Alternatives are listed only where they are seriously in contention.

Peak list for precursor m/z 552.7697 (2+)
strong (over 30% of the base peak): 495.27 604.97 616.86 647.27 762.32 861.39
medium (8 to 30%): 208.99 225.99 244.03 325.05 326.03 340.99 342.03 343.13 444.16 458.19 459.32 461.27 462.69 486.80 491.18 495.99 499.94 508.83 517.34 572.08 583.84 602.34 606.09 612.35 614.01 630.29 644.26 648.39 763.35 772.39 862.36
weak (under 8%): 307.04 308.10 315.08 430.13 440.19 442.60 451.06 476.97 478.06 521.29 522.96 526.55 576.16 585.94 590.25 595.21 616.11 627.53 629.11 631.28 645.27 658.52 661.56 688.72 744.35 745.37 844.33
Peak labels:
ion	m/z
y4	461.27
y5	647.27
y6	762.32
y7	861.39
y8++	495.27
b2	244.03
b3	343.13
b4	458.19
b5	644.26
b6	772.39
y4-NH3	444.16
y5-NH3	630.29
y6-NH3	745.37
y7-NH3	844.33
b2-H2O	225.99
b4-H2O	440.19
b4 isotope	459.32
y5-NH3 isotope	631.28
b5 isotope	645.27
y5 isotope	648.39
y6 isotope	763.35
y7 isotope	862.36
Match: DKVDWKENA (prob. 99%)
Modifications: none
Formula: C48H73N13O17
Theoretical neutral mass: 1103.5247 Da
Precursor error: +0.1 ppm
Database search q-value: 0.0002
Taxon: Schizosaccharomyces pombe
Observed mass: 1103.525 Da
Order not shown by the fragments: E7-A9

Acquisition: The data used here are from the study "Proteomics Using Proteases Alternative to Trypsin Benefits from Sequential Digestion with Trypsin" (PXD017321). Sampled organism(s): Schizosaccharomyces pombe OY26. Recorded for this sample: strain: oy26; material: whole cell lysate; extract: in-gel digest with AspN. Enzymatic digestion was performed using Asp-N. Fragment spectra were generated by CID and measured on LTQ Orbitrap Elite. Fragments were measured at unit resolution, so match them within 0.5 m/z.